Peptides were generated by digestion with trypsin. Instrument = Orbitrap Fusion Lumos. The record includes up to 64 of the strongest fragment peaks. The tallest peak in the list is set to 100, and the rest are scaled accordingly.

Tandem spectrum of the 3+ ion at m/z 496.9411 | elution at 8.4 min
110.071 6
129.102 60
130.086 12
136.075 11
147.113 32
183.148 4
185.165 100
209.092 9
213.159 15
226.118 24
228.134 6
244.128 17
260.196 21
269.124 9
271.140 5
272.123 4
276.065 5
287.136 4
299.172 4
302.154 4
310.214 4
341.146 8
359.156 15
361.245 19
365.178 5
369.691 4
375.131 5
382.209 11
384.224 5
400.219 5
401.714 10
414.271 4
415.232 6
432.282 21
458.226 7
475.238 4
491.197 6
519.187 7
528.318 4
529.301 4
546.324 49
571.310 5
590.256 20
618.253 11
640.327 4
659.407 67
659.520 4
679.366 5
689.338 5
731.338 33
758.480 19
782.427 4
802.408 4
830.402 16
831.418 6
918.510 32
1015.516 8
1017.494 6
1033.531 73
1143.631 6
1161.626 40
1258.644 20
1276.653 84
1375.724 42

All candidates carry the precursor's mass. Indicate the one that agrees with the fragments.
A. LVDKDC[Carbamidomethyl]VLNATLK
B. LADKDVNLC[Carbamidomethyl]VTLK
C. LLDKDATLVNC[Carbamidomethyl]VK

Which one? A, LVDKDC[Carbamidomethyl]VLNATLK. Looking at matched b and y ions, we get 16 for A, 4 for B and 2 for C.

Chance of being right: 99%
Ion assignments: [(147.113, "y1"), (260.196, "y2"), (361.245, "y3"), (432.282, "y4"), (546.324, "y5"), (659.407, "y6"), (758.480, "y7"), (918.510, "y8"), (1033.531, "y9"), (1161.626, "y10"), (1276.653, "y11"), (1375.724, "y12"), (213.159, "b2"), (571.310, "b5"), (731.338, "b6"), (830.402, "b7"), (129.102, "y1-18"), (130.086, "y1-17"), (414.271, "y4-18"), (528.318, "y5-18"), (529.301, "y5-17"), (1015.516, "y9-18"), (1258.644, "y11-18"), (679.366, "y12-18^2"), (185.165, "a2"), (802.408, "a7"), (228.134, "internal-LN"), (244.128, "internal-DK"), (269.124, "internal-NAT-18"), (276.065, "internal-DC[Carbamidomethyl]"), (287.136, "internal-NAT"), (299.172, "internal-LNA"), (359.156, "internal-DKD"), (375.131, "internal-DC[Carbamidomethyl]V"), (400.219, "internal-LNAT"), (458.226, "internal-VDKD"), (519.187, "internal-DKDC[Carbamidomethyl]")]